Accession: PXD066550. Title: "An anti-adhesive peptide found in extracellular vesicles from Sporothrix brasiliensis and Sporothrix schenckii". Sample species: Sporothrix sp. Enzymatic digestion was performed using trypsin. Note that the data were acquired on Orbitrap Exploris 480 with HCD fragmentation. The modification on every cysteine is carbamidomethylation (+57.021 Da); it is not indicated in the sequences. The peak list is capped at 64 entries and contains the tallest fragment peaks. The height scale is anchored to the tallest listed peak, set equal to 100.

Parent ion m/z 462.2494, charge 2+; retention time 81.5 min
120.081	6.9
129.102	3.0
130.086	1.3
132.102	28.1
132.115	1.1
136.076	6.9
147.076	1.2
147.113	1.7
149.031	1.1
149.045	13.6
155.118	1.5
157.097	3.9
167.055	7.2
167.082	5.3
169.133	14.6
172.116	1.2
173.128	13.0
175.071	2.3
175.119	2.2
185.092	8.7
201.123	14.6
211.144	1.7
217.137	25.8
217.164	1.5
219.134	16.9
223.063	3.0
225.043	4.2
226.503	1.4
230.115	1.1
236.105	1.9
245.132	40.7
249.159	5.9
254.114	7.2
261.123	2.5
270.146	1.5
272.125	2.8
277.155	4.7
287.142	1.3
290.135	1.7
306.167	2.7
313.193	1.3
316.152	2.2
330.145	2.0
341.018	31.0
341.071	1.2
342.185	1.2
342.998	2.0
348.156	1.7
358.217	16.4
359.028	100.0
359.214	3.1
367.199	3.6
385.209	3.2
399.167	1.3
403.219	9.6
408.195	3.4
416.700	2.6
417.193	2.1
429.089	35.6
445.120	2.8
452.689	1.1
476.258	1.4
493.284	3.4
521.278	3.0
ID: IMLYPSSI 99%
Mods: none; Precursor error: +0.9 ppm; Matched intensity: 37%; Bonds covered: 6 of 7; Order not fixed by the main ion series: I1-M2
Interpreted peaks:
m/z 132.102: y1
m/z 219.134: y2
m/z 306.167: y3
m/z 403.219: y4
m/z 245.132: b2
m/z 358.217: b3
m/z 521.278: b4
m/z 201.123: y2-18
m/z 385.209: y4-18
m/z 217.137: a2
m/z 493.284: a4
m/z 254.114: internal-PSS-18
m/z 272.125: internal-PSS
m/z 330.145: internal-YPS-18
m/z 348.156: internal-YPS
m/z 408.195: internal-MLY
m/z 136.076: immonium Y